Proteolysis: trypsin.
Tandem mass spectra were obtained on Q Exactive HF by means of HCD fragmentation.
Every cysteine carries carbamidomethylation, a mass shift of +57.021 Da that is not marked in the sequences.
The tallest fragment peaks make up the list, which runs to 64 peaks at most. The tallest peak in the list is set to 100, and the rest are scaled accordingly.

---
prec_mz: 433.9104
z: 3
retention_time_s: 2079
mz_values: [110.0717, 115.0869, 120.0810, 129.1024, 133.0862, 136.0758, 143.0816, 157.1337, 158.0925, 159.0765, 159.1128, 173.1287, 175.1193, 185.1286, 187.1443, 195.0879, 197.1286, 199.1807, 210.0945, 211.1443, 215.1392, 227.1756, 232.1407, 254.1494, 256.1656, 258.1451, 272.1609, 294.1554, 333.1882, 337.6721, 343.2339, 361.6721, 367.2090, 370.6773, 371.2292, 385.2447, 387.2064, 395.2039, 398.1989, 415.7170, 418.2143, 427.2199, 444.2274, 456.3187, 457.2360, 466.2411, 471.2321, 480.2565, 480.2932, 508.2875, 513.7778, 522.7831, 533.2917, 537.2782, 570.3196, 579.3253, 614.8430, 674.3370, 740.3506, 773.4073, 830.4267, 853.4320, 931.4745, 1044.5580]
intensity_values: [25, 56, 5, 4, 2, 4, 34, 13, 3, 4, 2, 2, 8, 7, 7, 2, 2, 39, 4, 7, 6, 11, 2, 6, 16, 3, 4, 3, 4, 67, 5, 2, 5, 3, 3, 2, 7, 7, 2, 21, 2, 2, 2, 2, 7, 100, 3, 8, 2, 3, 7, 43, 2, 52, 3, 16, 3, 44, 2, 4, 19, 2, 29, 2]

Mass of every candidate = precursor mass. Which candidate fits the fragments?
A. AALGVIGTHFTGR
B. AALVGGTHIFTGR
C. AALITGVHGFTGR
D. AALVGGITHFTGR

Option: C; peptide: AALITGVHGFTGR. The b and y ions that match come to 10 for A, 11 for B, 19 for C and 10 for D.

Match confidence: 0.99
Assignments:
imm(H) 110.0717
a2 115.0869
imm(F) 120.0810
b2 143.0816
AL-CO internal 157.1337
y1-NH3 158.0925
TG internal 159.0765
y1 175.1193
AL internal 185.1286
IT-CO internal 187.1443
HG internal 195.0879
IT-H2O internal 197.1286
LI-CO internal 199.1807
IT internal 215.1392
LI internal 227.1756
y2 232.1407
ITG-H2O internal 254.1494
b3 256.1656
TGV internal 258.1451
ITG internal 272.1609
GVH internal 294.1554
y3 333.1882
y6++ 337.6721
ITGV internal 371.2292
LITG internal 385.2447
y7++ 387.2064
TGVH internal 395.2039
y8++ 415.7170
y9-H2O++ 457.2360
y9++ 466.2411
y4 480.2565
y10-H2O++ 513.7778
y10++ 522.7831
y5 537.2782
y11-H2O++ 570.3196
y11++ 579.3253
y12++ 614.8430
y6 674.3370
y7 773.4073
y8 830.4267
y9 931.4745
y10 1044.5580